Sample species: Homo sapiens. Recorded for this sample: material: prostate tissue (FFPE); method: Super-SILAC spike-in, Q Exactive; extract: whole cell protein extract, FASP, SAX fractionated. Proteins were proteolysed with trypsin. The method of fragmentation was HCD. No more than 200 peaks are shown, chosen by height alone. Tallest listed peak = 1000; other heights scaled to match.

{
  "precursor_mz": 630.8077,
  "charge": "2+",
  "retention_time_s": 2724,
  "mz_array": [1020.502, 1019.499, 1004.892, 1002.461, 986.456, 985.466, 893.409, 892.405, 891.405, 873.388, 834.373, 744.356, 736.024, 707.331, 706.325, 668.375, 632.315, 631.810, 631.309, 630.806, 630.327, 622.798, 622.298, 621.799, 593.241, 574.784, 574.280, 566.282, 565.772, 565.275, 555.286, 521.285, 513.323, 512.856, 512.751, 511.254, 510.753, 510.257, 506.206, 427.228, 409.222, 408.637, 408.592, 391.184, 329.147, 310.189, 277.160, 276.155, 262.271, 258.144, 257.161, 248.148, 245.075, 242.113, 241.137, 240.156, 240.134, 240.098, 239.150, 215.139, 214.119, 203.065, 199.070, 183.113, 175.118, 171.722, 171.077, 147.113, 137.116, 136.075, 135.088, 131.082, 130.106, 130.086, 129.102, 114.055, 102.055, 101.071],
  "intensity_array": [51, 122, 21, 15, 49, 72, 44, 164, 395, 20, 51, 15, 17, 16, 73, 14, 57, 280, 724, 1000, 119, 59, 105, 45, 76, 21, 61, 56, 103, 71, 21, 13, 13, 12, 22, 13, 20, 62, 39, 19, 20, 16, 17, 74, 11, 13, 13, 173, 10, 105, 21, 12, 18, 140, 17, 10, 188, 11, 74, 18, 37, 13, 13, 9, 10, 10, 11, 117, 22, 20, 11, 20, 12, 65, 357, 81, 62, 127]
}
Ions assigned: p 2+ at 630.81 | p 2+ 13C at 631.31 | y8 at 891.41 | y1-H2O at 129.10 | p 2+ 13C2 at 631.81 | y2 at 276.16 | y8 13C at 892.41 | b2 at 242.11 | immonium Q at 101.07 | y9 at 1019.50 | y1 at 147.11 | y2-H2O at 258.14 | p-NH3 2+ at 622.30 | y10-NH3 2+ at 565.77 | b1 at 114.06 | y5 at 593.24 | y3 at 391.18 | y6 at 706.33 | b9 at 985.47 | y10-H2O 2+ at 565.28 | y1-NH3 at 130.09 | immonium E at 102.06 | y9 2+ at 510.26 | y10 2+ at 574.28 | p-NH3 2+ 13C at 622.80 | p 2+ 13C3 at 632.32 | y9 13C at 1020.50 | y7 at 834.37 | p-H2O 2+ at 621.80 | y8 13C2 at 893.41 | y4 at 506.21 | a2 at 214.12 | b5 at 555.29 | internal-QK at 257.16 | y10 2+ 13C at 574.78 | y8-H2O at 873.39 | b4-H2O at 409.22 | y9 2+ 13C at 510.75 | b4 at 427.23 | internal-DE at 245.08 | y6 13C at 707.33 | y9-NH3 at 1002.46 | b6 at 668.38 | internal-SD at 203.07 | y2 13C at 277.16 | y9 2+ 13C2 at 511.25 | y1-H2O 13C at 130.11
Call: [Acetyl]-AQKGQLSDDEK (high, 99%)
Modified residues: acetylation on the N-terminus; Calculated mass: 1259.5994 Da; Error: +1.2 ppm; Taxon: Homo sapiens